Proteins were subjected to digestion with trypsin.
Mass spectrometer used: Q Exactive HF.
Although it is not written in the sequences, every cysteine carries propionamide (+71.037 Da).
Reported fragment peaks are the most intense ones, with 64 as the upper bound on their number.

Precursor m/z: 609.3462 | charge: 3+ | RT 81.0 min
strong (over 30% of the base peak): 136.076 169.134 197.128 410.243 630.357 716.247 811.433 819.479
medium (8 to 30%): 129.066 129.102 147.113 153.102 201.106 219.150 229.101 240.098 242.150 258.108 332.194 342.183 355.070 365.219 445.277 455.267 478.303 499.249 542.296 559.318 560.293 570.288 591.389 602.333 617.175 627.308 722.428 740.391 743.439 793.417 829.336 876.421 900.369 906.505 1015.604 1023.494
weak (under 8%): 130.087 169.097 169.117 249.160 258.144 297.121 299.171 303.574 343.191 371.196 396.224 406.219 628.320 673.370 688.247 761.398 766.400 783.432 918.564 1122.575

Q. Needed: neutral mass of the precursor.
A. It comes to 1825.017 Da, via (m/z − 1.00728) × 3.

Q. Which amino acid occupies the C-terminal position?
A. The residue is lysine (K).

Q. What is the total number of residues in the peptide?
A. 18 residues.

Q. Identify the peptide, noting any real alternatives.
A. AGLQEAGLAPVPMIIFAK
Probability: 99%
Not ruled out: nothing close

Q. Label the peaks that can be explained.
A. 819.479 y7, 410.243 y7++, 811.433 b9, 1015.604 y9, 342.183 int PMI, 627.308 b7, 365.219 y3, 591.389 y5, 740.391 b8, 722.428 y6, 147.113 y1, 332.194 int IFA, 478.303 y4, 129.102 y1-H2O, 793.417 b9-H2O, 129.066 b2, 542.296 a6, 455.267 int PMII, 240.098 int EAG-H2O, 242.150 b3, 258.108 int EAG, 499.249 b5, 570.288 b6, 299.171 int GLQ, 130.087 y1-NH3, 783.432 a9

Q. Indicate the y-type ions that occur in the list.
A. y1, y3, y4, y5, y6, y7 and y9.